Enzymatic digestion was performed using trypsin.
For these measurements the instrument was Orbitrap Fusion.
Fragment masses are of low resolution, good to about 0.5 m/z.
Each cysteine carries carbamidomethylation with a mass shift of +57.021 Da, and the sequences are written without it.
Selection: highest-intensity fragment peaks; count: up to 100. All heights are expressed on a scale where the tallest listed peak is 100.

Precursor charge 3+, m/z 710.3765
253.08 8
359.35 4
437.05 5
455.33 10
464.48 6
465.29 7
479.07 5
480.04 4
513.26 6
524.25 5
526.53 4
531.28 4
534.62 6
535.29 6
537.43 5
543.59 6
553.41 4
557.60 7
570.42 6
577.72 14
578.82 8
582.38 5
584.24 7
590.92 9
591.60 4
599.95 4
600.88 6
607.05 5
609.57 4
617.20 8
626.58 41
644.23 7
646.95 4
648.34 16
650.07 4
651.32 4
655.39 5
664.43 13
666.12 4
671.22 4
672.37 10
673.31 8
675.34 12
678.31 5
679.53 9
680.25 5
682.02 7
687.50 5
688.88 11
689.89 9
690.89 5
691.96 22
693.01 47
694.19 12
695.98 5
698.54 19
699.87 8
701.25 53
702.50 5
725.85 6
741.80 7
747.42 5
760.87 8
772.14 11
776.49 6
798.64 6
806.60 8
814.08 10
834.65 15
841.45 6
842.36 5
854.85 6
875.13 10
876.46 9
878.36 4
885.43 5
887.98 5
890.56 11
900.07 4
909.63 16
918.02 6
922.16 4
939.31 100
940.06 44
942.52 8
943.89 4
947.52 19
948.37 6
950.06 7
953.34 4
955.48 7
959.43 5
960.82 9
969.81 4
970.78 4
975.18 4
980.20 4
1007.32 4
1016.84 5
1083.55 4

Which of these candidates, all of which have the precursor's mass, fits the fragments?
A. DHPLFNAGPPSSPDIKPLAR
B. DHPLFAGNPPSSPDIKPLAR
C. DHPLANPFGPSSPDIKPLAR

Final answer: C, DHPLANPFGPSSPDIKPLAR. Series b and y, matched ions: 13 for A, 14 for B and 17 for C.

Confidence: 0.99
Labelled peaks: 359.35 -> y(3) | 909.63 -> y(8) | 455.33 -> y(8)^2 | 1083.55 -> y(10) | 590.92 -> y(11)^2 | 693.01 -> y(13)^2 | 890.56 -> y(17)^2 | 939.31 -> y(18)^2 | 626.58 -> y(18)^3 | 672.37 -> y(19)^3 | 253.08 -> b(2) | 648.34 -> b(6) | 942.52 -> b(18)^2 | 679.53 -> y(6)-H2O